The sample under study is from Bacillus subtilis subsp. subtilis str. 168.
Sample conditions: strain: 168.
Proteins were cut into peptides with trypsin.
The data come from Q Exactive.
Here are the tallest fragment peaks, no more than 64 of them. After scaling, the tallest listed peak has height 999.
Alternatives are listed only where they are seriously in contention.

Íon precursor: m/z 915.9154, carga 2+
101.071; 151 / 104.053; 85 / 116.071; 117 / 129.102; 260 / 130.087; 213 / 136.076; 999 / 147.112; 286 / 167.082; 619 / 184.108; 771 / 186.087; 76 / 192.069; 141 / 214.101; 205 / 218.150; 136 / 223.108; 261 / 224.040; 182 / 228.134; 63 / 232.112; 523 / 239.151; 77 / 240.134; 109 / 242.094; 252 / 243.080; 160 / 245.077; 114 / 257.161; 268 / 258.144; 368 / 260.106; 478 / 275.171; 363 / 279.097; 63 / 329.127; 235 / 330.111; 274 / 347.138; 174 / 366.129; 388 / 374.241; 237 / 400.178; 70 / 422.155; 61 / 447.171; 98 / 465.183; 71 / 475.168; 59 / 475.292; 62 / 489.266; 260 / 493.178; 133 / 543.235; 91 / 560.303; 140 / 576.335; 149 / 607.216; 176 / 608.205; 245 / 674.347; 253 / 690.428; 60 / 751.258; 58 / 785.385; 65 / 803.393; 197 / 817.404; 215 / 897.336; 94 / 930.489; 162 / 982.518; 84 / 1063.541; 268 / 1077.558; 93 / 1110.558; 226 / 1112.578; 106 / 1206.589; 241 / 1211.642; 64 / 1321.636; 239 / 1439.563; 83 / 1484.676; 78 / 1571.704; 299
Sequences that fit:
- QMSYDE[+14.0157]FLENADVQK: likely, 75%
- QMSYDEFLE[+14.0157]NADVQK: long shot, 10%
The doubt is over which residue is modified.
Protein's organism: Bacillus subtilis
Assigned peaks for the first candidate:
101.071; 151 [a1] / 104.053; 85 [Imm-M] / 116.071; 117 [unassigned] / 129.102; 260 [y1-18] / 130.087; 213 [y1-17] / 136.076; 999 [Imm-Y] / 147.112; 286 [y1] / 167.082; 619 [unassigned] / 184.108; 771 [unassigned] / 186.087; 76 [int(NA)] / 192.069; 141 [unassigned] / 214.101; 205 [unassigned] / 218.150; 136 [unassigned] / 223.108; 261 [unassigned] / 224.040; 182 [unassigned] / 228.134; 63 [int(VQ)] / 232.112; 523 [a2] / 239.151; 77 [unassigned] / 240.134; 109 [unassigned] / 242.094; 252 [b2-18] / 243.080; 160 [b2-17] / 245.077; 114 [unassigned] / 257.161; 268 [y2-18] / 258.144; 368 [y2-17] / 260.106; 478 [b2] / 275.171; 363 [y2] / 279.097; 63 [int(YD)] / 329.127; 235 [b3-18] / 330.111; 274 [b3-17] / 347.138; 174 [b3] / 366.129; 388 [int(SYD)] / 374.241; 237 [y3] / 400.178; 70 [unassigned] / 422.155; 61 [int(YDE[+14.0157])] / 447.171; 98 [unassigned] / 465.183; 71 [unassigned] / 475.168; 59 [unassigned] / 475.292; 62 [unassigned] / 489.266; 260 [y4] / 493.178; 133 [b4-17] / 543.235; 91 [unassigned] / 560.303; 140 [y5] / 576.335; 149 [unassigned] / 607.216; 176 [b5-18] / 608.205; 245 [b5-17] / 674.347; 253 [y6] / 690.428; 60 [unassigned] / 751.258; 58 [b6-17] / 785.385; 65 [y7-18] / 803.393; 197 [y7] / 817.404; 215 [unassigned] / 897.336; 94 [b7-18] / 930.489; 162 [unassigned] / 982.518; 84 [unassigned] / 1063.541; 268 [y9] / 1077.558; 93 [unassigned] / 1110.558; 226 [unassigned] / 1112.578; 106 [unassigned] / 1206.589; 241 [y10] / 1211.642; 64 [unassigned] / 1321.636; 239 [y11] / 1439.563; 83 [unassigned] / 1484.676; 78 [y12] / 1571.704; 299 [unassigned]